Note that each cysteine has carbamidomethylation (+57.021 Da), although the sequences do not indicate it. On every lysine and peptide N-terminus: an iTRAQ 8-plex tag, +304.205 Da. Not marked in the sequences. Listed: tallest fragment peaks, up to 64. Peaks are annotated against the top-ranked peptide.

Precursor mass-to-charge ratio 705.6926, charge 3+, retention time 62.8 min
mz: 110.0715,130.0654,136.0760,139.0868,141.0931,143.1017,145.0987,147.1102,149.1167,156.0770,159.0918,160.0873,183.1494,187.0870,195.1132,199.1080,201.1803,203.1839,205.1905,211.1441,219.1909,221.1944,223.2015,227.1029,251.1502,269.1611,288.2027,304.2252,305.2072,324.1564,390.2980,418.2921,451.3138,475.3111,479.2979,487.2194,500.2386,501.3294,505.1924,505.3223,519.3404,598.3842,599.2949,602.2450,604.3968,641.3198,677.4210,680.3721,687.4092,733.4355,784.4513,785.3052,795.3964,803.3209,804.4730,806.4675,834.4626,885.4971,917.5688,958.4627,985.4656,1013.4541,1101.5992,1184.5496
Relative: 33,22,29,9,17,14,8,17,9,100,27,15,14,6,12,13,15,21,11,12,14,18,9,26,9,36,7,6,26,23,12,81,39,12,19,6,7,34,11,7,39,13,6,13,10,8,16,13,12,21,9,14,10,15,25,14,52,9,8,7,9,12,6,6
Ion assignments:
* 156.0770 = y1 +H
* 269.1611 = y2 +L
* 479.2979 = y4 +PI
* 680.3721 = y7 +GGS
* 795.3964 = y8 +D
* 958.4627 = y9 +Y
* 1184.5496 = y11 +PE
* 641.3198 = y12 2+ +P
* 418.2921 = b1 +L
* 519.3404 = b2 +T
* 834.4626 = b4 +WE
* 251.1502 = y2-H2O
* 501.3294 = b2-H2O
* 687.4092 = b3-H2O
* 390.2980 = a1
* 677.4210 = a3
* 806.4675 = a4
* 183.1494 = int(PI-CO)
* 195.1132 = int(PP)
* 199.1080 = int(EP-CO)
* 211.1441 = int(PI)
* 227.1029 = int(EP)
* 324.1564 = int(EPP)
* 487.2194 = int(PPEY)
* 505.1924 = int(PEYD)
* 602.2450 = int(PPEYD)
* 110.0715 = immonium H
* 136.0760 = immonium Y
* 159.0918 = immonium W
Best hit: LTWEPPEYDGGSPILH
Probability correct: 99%
Also possible: none
Mods: only the fixed ones
Calculated monoisotopic mass: 2114.0627 Da
Matched intensity: 59%
Backbone bonds with an ion: 10 of 15
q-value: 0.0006
Observed mass: 2114.056 Da
Specificity: one end was not made by the enzyme

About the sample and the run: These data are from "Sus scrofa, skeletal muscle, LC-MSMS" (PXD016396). Species of origin: Sus scrofa domesticus. Experimental condition: run type: fraction series; strain: Duroc x Landrace x Large White crossbred; material: longissimus dorsi skeletal muscle; multiplexed diets: control (1.31% lysine), lysine deficiency (0.83% lysine), lysine rescue, pooled reference; fraction: 14. Digestion was done with trypsin. Spectra from Orbitrap Fusion, fragmentation method HCD.